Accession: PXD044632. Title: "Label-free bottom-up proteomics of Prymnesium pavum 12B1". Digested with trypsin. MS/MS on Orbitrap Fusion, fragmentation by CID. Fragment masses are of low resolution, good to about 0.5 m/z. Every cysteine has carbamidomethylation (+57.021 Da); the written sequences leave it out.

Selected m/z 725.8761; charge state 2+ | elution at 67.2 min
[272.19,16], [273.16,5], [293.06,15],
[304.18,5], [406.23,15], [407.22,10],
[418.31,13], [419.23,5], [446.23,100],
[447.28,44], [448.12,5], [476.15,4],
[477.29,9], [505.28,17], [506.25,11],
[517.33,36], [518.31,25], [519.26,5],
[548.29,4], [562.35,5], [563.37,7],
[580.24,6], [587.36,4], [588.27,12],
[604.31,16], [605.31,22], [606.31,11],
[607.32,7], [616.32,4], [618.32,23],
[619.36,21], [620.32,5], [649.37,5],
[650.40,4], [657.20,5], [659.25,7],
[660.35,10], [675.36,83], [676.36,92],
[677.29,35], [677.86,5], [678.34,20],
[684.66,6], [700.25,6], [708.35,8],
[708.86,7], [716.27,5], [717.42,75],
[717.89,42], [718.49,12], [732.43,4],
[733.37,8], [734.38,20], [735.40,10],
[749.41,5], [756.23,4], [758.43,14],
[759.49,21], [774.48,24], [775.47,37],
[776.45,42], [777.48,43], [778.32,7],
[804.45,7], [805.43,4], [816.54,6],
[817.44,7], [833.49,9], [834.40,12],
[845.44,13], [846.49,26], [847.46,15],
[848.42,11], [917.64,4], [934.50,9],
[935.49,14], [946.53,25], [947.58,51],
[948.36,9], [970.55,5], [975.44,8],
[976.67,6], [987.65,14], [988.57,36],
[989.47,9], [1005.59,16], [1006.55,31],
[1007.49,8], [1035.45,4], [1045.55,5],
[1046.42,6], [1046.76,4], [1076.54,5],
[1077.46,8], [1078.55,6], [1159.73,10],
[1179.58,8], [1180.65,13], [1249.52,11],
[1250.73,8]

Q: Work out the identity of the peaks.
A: y4 (446.23), y5 (517.33), y6 (618.32), y7 (675.36), y8 (774.48), y9 (845.44), y10 (946.53), y11 (1045.55), b2 (293.06), b3 (406.23), b4 (505.28), b5 (606.31), b7 (776.45), b8 (833.49), b9 (934.50), b10 (1005.59), b5-H2O (588.27), b7-H2O (758.43), a4 (477.29), a6 (649.37)

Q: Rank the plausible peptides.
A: YELVTAVGTAPSSR
Est. probability: 0.99

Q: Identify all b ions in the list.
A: b2, b3, b4, b5, b7, b8, b9 and b10.

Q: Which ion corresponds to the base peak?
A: That's y4 at m/z 446.23, in other words the last 4 residues (PSSR), charge 1+.

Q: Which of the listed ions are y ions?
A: y4, y5, y6, y7, y8, y9, y10 and y11.